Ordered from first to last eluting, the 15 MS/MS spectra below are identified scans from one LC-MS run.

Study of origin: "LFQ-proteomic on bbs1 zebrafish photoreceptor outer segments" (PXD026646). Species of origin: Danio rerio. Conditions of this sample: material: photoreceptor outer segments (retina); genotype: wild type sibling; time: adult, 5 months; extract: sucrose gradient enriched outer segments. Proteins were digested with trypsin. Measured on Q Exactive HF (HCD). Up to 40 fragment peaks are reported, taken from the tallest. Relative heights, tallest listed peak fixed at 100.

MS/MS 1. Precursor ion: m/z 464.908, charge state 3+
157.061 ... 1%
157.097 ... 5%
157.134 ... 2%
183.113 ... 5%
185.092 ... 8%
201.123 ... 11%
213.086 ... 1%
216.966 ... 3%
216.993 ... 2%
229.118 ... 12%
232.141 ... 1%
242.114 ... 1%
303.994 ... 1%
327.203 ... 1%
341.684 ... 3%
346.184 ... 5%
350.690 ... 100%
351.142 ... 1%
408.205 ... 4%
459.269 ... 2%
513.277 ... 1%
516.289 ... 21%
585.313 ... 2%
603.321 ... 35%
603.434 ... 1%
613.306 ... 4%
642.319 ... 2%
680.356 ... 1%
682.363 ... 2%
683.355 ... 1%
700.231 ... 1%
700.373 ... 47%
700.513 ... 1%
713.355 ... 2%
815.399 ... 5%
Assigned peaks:
m/z 201.123: y2-NH3
m/z 513.277: b5
m/z 642.319: b6
m/z 680.356: y6
m/z 713.355: b7
Hits:
1. VRGEAEAYAVEAK	highly likely
Modified residues: none
Intensity explained: 6%
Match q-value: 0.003

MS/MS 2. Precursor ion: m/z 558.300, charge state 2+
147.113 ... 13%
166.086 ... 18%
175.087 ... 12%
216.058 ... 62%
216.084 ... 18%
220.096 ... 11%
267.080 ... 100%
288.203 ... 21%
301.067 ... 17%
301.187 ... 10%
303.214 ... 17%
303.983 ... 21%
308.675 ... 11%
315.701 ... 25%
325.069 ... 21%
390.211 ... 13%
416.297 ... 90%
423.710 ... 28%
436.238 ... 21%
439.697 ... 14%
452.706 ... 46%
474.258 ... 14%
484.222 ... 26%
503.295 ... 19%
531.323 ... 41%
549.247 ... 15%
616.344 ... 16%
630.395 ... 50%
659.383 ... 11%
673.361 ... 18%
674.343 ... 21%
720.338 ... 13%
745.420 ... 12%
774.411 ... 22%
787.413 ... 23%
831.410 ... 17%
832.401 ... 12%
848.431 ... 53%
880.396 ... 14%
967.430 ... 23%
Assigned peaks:
m/z 147.113: y1
m/z 474.258: y4
m/z 674.343: y6
m/z 787.413: y7
Hits:
1. ATGVIAEPETK	highly likely
Modified residues: none
Intensity explained: 7%
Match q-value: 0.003

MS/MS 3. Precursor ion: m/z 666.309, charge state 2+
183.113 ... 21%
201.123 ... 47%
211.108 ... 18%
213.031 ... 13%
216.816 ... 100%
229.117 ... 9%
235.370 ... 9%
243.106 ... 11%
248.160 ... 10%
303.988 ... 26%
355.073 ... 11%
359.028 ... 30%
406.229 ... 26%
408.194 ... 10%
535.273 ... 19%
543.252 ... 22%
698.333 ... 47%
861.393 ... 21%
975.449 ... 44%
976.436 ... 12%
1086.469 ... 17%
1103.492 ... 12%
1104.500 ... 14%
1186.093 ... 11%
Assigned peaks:
m/z 201.123: a2
m/z 211.108: b2-H2O
m/z 229.117: b2
m/z 243.106: int QN
m/z 248.160: y2
m/z 406.229: y4
m/z 535.273: y5
m/z 543.252: y9-H2O++
m/z 698.333: y6
m/z 861.393: y7
m/z 975.449: y8
m/z 1086.469: y9-NH3
m/z 1103.492: y9
m/z 1104.500: y9 13C
Hits:
1. EVQNYYESATK	almost certain
Modified residues: none
Intensity explained: 57%
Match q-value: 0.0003

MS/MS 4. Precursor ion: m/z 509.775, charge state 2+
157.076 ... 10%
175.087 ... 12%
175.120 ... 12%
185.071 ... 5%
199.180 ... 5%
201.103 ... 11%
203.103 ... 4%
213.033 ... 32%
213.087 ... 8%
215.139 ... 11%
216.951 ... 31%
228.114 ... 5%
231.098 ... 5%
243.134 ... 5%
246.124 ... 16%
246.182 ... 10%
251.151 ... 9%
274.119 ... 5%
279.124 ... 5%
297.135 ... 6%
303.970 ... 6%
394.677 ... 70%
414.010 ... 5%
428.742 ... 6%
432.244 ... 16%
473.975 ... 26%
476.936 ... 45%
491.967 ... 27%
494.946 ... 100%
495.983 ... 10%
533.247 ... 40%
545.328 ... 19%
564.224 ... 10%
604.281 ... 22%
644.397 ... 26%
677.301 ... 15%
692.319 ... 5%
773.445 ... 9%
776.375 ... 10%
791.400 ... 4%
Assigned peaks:
m/z 246.182: y2
m/z 428.742: y8-H2O++
m/z 432.244: y4
m/z 545.328: y5
m/z 644.397: y6
m/z 773.445: y7
Hits:
1. GSTEVLGEVK	highly likely
Modified residues: none
Intensity explained: 13%
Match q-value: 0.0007

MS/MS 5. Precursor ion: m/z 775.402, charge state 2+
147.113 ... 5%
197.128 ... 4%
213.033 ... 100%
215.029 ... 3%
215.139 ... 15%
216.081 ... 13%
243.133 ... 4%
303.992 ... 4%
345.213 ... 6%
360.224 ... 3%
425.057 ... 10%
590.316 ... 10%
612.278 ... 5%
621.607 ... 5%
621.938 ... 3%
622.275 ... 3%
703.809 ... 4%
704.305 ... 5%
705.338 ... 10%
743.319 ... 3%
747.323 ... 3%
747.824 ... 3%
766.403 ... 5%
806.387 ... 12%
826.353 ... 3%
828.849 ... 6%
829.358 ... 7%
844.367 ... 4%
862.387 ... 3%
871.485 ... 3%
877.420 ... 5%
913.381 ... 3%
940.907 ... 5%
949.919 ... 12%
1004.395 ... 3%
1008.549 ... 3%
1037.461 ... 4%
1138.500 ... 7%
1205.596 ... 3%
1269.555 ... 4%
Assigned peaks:
m/z 147.113: y1
m/z 215.139: a2
m/z 243.133: b2
m/z 345.213: y3
m/z 766.403: p-H2O++
m/z 871.485: y8
m/z 1008.549: y9
m/z 1205.596: b11
Hits:
1. EINNAHAILNDPTK	highly likely
Modified residues: none
Intensity explained: 14%
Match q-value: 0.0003

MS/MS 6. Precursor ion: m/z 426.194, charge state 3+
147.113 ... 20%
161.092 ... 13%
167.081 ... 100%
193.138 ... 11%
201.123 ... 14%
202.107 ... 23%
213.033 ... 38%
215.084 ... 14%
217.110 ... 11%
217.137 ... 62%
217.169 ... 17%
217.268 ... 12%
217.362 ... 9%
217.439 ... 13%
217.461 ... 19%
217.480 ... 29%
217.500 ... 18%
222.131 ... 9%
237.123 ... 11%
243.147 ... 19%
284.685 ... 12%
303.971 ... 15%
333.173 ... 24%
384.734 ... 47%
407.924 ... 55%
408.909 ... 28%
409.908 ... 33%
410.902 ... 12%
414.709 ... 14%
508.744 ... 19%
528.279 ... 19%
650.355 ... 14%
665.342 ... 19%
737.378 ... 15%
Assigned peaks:
m/z 147.113: y1
m/z 333.173: y5++
m/z 414.709: y6++
m/z 508.744: y8++
m/z 528.279: y4
m/z 665.342: y5
Hits:
1. EMSTYHSFFK	highly likely
Modified residues: none
Intensity explained: 14%
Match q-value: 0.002

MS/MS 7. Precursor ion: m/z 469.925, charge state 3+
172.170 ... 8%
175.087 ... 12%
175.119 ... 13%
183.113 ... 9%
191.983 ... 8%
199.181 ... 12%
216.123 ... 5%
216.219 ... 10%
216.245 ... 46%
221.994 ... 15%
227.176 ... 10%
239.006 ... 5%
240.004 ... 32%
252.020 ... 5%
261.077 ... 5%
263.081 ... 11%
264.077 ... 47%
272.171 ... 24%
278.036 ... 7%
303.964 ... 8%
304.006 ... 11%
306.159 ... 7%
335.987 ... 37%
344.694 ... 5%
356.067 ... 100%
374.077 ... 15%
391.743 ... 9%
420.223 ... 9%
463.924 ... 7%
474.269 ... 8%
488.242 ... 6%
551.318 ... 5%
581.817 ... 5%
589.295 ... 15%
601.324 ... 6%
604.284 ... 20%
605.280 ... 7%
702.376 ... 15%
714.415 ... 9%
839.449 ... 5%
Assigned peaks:
m/z 175.119: y1
m/z 344.694: b6-H2O++
m/z 420.223: y7++
m/z 463.924: p-H2O+++
m/z 474.269: y4
m/z 551.318: b5-H2O
m/z 581.817: y10-H2O++
m/z 589.295: y5
m/z 702.376: y6
Hits:
1. QVEVIHIDIADR	highly likely
Modified residues: none
Intensity explained: 14%
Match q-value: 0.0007

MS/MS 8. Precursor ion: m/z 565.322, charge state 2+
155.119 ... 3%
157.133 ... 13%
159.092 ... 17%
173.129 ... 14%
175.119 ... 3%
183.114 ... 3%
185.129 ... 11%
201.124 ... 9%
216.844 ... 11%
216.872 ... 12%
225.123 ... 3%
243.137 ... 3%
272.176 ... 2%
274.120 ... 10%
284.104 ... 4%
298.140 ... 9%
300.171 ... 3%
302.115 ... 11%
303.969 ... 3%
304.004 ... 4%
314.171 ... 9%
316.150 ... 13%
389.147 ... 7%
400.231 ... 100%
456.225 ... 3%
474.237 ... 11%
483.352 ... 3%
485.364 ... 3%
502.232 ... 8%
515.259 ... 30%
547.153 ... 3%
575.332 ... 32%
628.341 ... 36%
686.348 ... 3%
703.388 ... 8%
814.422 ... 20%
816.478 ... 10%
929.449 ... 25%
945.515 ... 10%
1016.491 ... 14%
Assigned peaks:
m/z 157.133: a2
m/z 175.119: y1
m/z 185.129: b2
m/z 314.171: b3
m/z 400.231: y7-NH3++
m/z 575.332: y5
m/z 703.388: y6
m/z 816.478: y7
m/z 945.515: y8
Hits:
1. ALELQPGFVR	almost certain
Modified residues: none
Intensity explained: 40%
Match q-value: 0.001

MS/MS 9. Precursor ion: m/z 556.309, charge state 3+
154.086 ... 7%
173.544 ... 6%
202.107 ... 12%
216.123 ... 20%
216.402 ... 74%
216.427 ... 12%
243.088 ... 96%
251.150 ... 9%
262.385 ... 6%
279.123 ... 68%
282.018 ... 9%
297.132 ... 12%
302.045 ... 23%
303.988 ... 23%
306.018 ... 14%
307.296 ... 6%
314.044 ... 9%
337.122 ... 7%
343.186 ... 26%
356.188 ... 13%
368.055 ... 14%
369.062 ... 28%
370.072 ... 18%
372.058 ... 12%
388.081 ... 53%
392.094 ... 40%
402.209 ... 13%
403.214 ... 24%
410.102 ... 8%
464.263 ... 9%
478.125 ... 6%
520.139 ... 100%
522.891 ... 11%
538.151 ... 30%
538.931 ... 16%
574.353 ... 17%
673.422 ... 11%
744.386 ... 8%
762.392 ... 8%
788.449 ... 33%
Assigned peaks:
m/z 251.150: b2
m/z 464.263: b4
m/z 574.353: y5
m/z 673.422: y6
m/z 762.392: b7-H2O
m/z 788.449: y7
Hits:
1. IHVNQSTVDVLNSLK	highly likely
Modified residues: none
Intensity explained: 10%
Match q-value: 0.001

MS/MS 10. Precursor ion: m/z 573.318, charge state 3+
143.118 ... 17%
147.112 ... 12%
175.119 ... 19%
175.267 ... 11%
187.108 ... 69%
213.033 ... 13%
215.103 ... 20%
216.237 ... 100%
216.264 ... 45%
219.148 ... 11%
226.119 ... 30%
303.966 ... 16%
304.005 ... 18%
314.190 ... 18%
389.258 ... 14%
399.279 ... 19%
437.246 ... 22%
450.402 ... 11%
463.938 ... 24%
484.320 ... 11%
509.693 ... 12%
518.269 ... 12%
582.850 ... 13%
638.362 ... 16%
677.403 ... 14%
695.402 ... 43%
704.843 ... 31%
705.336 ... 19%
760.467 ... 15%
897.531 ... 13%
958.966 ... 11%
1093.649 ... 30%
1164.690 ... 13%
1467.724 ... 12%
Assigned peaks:
m/z 175.119: y1
m/z 187.108: a2
m/z 215.103: b2
m/z 463.938: y12+++
m/z 484.320: y4
m/z 582.850: y10++
m/z 638.362: y11-NH3++
m/z 695.402: y12++
m/z 760.467: y6
m/z 897.531: y7
m/z 1093.649: y9
m/z 1164.690: y10
Hits:
1. DVNPQAPVHYLVIPR	almost certain
Modified residues: none
Intensity explained: 38%
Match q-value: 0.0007

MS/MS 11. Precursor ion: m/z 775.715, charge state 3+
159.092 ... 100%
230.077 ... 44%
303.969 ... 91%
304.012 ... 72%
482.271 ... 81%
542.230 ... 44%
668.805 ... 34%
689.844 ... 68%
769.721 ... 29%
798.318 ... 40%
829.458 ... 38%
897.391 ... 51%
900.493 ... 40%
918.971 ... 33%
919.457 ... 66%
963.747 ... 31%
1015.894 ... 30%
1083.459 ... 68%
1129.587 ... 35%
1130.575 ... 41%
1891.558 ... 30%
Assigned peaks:
m/z 482.271: y4
m/z 542.230: b10++
m/z 668.805: b13-H2O++
m/z 769.721: p-H2O+++
m/z 798.318: b7
m/z 897.391: b8
m/z 900.493: y8
m/z 1083.459: b10
m/z 1129.587: y11
Hits:
1. HSDVNMNVGELSAAFTAVPTHK	highly likely
Modified residues: none
Intensity explained: 40%
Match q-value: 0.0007

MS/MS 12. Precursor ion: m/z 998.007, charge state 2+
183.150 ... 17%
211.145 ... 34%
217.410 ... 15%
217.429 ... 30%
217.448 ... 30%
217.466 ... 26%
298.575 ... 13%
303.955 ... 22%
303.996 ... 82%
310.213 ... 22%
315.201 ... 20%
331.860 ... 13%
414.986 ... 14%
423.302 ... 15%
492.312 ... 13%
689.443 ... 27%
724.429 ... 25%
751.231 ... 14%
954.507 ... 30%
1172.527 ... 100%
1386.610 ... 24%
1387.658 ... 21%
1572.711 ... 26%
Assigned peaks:
m/z 183.150: a2
m/z 211.145: b2
m/z 310.213: int PIV
m/z 315.201: y3
m/z 423.302: b4
m/z 492.312: b5-H2O
m/z 724.429: b7
m/z 1172.527: y11
m/z 1386.610: y13
m/z 1572.711: y15
Hits:
1. IPIVSVDVPSGWDADEPAK	highly likely
Modified residues: none
Intensity explained: 47%
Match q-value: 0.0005

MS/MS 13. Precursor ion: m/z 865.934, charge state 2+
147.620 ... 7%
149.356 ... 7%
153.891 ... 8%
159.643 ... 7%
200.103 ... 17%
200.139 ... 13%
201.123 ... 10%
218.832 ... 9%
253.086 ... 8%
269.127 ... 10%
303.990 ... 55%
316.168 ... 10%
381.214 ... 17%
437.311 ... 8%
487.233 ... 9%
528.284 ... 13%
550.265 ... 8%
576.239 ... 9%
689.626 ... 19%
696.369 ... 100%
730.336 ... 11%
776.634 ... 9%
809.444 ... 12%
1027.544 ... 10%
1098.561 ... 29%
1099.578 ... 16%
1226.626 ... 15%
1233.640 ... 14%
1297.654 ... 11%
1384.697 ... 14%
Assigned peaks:
m/z 200.103: b3
m/z 381.214: y3
m/z 487.233: b6-H2O
m/z 528.284: y4
m/z 550.265: int PAFFS
m/z 696.369: y6
m/z 809.444: y7
m/z 1027.544: y9
m/z 1098.561: y10
m/z 1226.626: y11
m/z 1297.654: y12
m/z 1384.697: y13
Hits:
1. GAAFSAQAM[+15.9949]AIPAFFSK	almost certain
Modified residues: oxidation on M9
Intensity explained: 52%
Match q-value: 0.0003

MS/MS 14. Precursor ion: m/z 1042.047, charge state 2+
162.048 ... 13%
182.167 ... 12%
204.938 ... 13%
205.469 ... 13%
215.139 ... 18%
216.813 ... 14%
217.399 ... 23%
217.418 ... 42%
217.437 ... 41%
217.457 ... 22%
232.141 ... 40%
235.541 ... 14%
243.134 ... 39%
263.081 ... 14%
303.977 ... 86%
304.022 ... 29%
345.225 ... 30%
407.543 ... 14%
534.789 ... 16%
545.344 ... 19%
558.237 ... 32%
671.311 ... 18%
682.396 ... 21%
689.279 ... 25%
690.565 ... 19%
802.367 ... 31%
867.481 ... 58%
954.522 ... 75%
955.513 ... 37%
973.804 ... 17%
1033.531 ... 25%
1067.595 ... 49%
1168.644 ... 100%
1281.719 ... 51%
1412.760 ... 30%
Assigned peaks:
m/z 215.139: a2
m/z 232.141: y2
m/z 243.134: b2
m/z 345.225: y3
m/z 545.344: y5
m/z 682.396: y6
m/z 802.367: b7
m/z 867.481: y8
m/z 954.522: y9
m/z 1033.531: p-NH3++
m/z 1067.595: y10
m/z 1168.644: y11
m/z 1281.719: y12
m/z 1412.760: y13
Hits:
1. IEIEDAMLTLSGQHSIIGR	almost certain
Modified residues: none
Intensity explained: 53%
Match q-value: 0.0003

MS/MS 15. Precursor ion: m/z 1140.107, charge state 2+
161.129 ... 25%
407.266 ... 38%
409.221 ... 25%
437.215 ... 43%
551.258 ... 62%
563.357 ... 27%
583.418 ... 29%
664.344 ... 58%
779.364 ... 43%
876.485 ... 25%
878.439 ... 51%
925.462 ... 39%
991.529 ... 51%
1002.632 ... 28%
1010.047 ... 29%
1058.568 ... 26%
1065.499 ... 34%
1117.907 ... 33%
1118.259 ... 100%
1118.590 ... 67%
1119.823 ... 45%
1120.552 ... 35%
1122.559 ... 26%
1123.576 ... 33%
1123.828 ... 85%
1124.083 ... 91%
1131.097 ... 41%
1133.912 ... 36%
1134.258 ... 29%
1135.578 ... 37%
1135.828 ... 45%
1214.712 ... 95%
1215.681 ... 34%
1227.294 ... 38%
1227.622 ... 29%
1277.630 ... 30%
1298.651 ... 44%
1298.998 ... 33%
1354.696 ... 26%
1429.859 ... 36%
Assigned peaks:
m/z 407.266: y3
m/z 563.357: y5
m/z 878.439: b18-H2O++
m/z 1002.632: y10
m/z 1010.047: y20++
m/z 1058.568: y21++
m/z 1065.499: b10
m/z 1131.097: p-H2O++
m/z 1214.712: y12
Hits:
1. YPNFGEAASKPDGLAVVGVFLK	highly likely
Modified residues: none
Intensity explained: 22%
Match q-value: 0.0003